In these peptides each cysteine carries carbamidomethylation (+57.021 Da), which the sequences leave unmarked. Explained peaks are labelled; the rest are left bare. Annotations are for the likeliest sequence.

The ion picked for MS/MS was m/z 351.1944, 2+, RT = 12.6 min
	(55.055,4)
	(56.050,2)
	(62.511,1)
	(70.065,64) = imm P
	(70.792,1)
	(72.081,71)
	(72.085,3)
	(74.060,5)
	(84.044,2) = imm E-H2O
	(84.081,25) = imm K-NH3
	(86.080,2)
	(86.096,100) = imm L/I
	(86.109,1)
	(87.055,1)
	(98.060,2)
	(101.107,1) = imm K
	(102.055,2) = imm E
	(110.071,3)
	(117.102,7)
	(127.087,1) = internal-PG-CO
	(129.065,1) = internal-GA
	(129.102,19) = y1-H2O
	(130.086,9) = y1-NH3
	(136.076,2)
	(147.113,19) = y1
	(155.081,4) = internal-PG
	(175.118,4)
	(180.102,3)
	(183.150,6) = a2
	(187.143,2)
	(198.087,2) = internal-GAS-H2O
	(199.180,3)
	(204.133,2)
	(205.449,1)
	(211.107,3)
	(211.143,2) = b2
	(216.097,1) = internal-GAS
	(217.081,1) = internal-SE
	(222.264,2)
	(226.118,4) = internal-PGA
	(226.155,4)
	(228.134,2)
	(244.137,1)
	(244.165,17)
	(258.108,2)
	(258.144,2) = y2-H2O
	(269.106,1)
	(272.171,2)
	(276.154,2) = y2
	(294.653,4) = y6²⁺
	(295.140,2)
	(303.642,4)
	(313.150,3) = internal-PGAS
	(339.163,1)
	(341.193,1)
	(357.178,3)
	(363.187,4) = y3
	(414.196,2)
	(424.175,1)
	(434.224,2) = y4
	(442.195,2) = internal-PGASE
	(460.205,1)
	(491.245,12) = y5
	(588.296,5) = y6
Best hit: LPGASEK, near certain, 99%
Modifications: none
Chemical formula: C30H52N8O11
Calculated monoisotopic mass: 700.3756 Da
Explained intensity: 64%
Protein's organism: Homo sapiens
Residues the ladder does not order: none

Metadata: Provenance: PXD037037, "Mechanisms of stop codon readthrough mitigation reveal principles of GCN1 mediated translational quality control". The study's record names Caenorhabditis elegans and Homo sapiens. Proteins were subjected to digestion with trypsin. Fragment spectra were generated by HCD and measured on Q Exactive HF.